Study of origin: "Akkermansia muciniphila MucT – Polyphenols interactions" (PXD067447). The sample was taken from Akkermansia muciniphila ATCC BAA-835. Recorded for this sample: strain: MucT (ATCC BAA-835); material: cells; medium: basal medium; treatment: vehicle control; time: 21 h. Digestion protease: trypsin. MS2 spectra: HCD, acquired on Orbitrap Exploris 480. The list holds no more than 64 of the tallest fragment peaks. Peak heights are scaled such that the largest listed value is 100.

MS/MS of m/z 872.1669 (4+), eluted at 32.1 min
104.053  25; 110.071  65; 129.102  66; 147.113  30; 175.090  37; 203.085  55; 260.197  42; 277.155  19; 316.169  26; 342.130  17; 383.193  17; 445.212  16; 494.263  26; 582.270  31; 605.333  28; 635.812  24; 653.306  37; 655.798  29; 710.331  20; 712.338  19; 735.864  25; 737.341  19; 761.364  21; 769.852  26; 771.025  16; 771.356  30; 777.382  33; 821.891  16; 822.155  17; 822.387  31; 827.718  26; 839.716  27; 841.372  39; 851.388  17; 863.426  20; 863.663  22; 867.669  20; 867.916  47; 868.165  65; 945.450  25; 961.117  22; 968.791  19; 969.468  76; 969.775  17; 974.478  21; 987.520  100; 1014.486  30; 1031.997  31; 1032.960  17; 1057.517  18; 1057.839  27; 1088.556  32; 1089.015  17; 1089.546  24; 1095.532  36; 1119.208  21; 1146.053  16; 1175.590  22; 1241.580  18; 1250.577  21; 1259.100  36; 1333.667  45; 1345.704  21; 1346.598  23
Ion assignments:
mz,ion
987.520,y9
969.468,b9
129.102,y1-H2O
110.071,imm H
868.165,precursor-NH3 4+ isotope
203.085,b2
867.916,precursor-NH3 4+
1333.667,y13
260.197,y2
841.372,b8
175.090,a2
653.306,b6
1259.100,y23 2+
777.382,y7
1088.556,y10
582.270,b5
1031.997,y19 2+
1014.486,y28 3+
147.113,y1
771.356,b21 3+ isotope
655.798,b12 2+
605.333,y5
316.169,b3
494.263,y9 2+
769.852,b14 2+
735.864,y14 2+
104.053,imm M
1175.590,y11
961.117,b27 3+
1250.577,y23-NH3 2+
974.478,y18 2+
867.669,precursor-H2O 4+
710.331,b7
712.338,b13 2+
968.791,y27 3+
737.341,b20 3+
342.130,int PED
851.388,b15 2+
383.193,int PLGD
1146.053,y21 2+
445.212,b4
771.025,b21 3+
Assignment: MALEHAGMKPEDIDYVNTHGTSTPLGDICEIK
Confidence: 99%
Monoisotopic mass: 3484.6313 Da | Backbone bonds with an ion: 23 of 31 | Protein match: 3-oxoacyl-[acyl-carrier-protein] synthase 2 (Amuc_1327, B2UKM8) | Order taken from the database: M1-A2, P10-E11, V16-T18, P24-L25, G26-D27, I28-E30